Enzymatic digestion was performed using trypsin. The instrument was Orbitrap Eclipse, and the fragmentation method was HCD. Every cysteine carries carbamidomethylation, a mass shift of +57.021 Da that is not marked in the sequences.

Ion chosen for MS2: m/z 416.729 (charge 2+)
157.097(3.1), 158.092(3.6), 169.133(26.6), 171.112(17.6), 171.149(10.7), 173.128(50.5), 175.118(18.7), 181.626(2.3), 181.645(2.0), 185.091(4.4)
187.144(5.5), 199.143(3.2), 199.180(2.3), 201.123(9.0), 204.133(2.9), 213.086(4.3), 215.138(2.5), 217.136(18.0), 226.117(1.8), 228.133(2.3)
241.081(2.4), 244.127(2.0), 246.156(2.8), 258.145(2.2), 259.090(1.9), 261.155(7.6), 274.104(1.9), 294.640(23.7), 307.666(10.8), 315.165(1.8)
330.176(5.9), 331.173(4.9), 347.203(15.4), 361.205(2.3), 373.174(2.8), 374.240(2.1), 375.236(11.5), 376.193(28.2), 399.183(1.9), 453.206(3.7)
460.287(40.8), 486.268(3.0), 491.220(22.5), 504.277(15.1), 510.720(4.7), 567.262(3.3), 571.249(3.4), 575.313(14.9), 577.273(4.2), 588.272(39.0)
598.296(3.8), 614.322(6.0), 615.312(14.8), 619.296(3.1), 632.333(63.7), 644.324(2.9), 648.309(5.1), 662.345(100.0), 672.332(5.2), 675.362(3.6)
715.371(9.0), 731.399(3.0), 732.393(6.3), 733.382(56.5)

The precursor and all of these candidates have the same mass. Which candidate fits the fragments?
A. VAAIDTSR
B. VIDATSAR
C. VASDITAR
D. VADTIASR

Answer: C
Matches among the b and y ions: 4 for A, 3 for B, 10 for C and 4 for D.

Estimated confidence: 0.99
Fragment annotation:
662.345	y6
733.382	y7
460.287	y4
175.118	y1
171.112	b2
347.203	y3
575.313	y5
715.371	y7-H2O
330.176	y3-NH3
158.092	y1-NH3
373.174	b4
246.156	y2
258.145	b3
274.104	internal ASD
Likely co-fragmented peptide: TVQESLR/2 at m/z 416.73, with b2 201.123, y3 375.236, y4 504.277, y5 632.333, y6 731.399